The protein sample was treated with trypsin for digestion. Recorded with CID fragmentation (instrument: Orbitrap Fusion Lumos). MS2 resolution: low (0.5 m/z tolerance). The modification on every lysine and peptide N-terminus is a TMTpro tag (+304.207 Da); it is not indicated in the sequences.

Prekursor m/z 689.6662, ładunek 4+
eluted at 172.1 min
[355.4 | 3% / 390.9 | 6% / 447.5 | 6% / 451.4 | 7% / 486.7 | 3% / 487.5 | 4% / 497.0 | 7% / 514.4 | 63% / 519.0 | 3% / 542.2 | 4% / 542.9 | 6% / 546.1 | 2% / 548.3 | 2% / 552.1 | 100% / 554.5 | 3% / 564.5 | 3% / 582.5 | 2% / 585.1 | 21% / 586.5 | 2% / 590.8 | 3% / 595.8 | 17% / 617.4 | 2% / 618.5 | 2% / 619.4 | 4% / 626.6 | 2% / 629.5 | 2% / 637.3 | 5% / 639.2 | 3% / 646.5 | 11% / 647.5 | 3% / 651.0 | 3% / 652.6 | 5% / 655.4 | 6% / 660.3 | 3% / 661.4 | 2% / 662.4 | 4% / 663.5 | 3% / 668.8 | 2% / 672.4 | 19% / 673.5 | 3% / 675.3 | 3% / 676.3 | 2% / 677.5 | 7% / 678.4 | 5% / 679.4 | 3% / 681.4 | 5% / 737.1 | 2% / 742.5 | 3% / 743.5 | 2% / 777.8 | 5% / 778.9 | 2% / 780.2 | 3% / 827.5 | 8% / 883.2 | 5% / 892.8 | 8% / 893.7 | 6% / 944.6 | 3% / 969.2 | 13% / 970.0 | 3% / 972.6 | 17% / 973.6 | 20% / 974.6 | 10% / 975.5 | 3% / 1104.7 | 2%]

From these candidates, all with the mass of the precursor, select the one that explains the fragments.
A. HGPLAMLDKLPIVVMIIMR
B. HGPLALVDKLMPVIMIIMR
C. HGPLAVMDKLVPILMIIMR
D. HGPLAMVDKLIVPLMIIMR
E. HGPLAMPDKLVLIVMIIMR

Selected: B, HGPLALVDKLMPVIMIIMR.

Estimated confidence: 98%
Fragment ions:
y4-H2O or b9(3+): 514.4
y9(2+) or b10(3+): 552.1
b11(3+): 595.8
y5-NH3: 646.5
y5-NH3 isotope: 647.5
b10(2+): 827.5
y8: 972.6